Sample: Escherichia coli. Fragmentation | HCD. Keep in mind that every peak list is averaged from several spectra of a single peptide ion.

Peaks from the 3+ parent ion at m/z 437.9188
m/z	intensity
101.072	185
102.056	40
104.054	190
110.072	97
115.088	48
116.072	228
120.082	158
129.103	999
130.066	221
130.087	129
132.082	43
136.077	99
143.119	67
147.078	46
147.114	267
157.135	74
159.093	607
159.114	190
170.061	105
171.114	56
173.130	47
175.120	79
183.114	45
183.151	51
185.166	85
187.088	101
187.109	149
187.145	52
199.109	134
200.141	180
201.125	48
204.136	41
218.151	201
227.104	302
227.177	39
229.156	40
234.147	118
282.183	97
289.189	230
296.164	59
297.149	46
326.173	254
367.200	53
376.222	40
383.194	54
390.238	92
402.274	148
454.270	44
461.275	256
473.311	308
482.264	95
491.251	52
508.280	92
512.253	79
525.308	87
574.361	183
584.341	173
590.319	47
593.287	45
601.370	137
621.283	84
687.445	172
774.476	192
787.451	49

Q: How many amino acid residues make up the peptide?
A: Residue count: 12.

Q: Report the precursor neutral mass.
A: Using (m/z − 1.00728) × 3, the mass is 1310.735 Da.

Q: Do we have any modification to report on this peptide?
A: No.

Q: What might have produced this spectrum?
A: AKPEVWQALAAK
Confidence: confident, 99%
Alternative assignments: none

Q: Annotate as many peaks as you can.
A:
mz,ion
101.072,Q immonium
102.056,E immonium
129.103,y1-H2O
130.087,y1-NH3
147.114,y1
159.093,W immonium
183.114,b2-NH3
200.141,b2
201.125,y2-NH3
218.151,y2
289.189,y3
326.173,internal-PEV
402.274,y4
454.270,internal-KPEV
473.311,y5
508.280,y9++
512.253,internal-PEVW
525.308,b5
584.341,y6-NH3
601.370,y6
787.451,y7

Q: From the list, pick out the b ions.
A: b2 and b5.

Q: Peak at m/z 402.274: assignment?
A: The ion at m/z 402.274 is y4, corresponding to the last 4 residues (LAAK), charge 1+.

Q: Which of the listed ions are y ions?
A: y1, y2, y3, y4, y5, y6, y7 and y9.